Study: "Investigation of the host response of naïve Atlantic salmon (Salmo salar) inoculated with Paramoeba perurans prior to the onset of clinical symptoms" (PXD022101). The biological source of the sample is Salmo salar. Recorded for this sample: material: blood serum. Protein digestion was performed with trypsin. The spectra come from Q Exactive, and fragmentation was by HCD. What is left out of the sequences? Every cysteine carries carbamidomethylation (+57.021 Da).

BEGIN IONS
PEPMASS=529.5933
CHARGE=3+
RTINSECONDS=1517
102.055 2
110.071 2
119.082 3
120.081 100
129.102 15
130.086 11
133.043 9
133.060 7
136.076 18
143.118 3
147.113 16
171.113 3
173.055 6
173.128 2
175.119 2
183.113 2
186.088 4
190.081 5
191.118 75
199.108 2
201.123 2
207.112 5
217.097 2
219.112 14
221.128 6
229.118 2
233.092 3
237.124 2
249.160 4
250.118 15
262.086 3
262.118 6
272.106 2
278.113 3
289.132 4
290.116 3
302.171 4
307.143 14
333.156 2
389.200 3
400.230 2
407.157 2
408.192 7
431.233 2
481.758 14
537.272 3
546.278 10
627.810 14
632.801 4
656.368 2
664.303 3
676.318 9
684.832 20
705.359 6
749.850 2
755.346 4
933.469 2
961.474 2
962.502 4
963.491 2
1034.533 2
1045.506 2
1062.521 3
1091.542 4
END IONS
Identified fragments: 147.113: y1 +K; 307.143: y2 +C; 408.192: y3 +T; 705.359: y6 +PSI; 431.233: y7²⁺ +R; 962.502: y8 +T; 481.758: y8²⁺; 1091.542: y9 +E; 546.278: y9²⁺; 627.810: y10²⁺ +Y; 684.832: y11²⁺ +N; 219.112: b2 +AF; 333.156: b3 +N; 129.102: y1-H2O; 130.086: y1-NH3; 289.132: y2-H2O; 290.116: y2-NH3; 537.272: y9-H2O²⁺; 676.318: y11-NH3²⁺; 749.850: y12-NH3²⁺; 191.118: a2; 173.128: int. SI-CO; 183.113: int. SI-H2O; 201.123: int. SI; 250.118: int. NY-CO; 262.086: int. TC; 262.118: int. FN; 278.113: int. NY; 302.171: int. SIT; 407.157: int. NYE; 102.055: Imm-E; 120.081: Imm-F; 133.043: Imm-C(cam); 136.076: Imm-Y
Best hit: AFNYETRPSITCK
How sure: high
Next best: nothing close
Error: +1.4 ppm
Explained intensity: 82%
Bonds covered: 9 of 12
Protein match: Hepatocyte growth factor-like protein isoform X1 (LOC106566001, A0A1S3LE48)
Measured neutral mass: 1585.758 Da
Residues the ladder does not order: A1-F2, P8-I10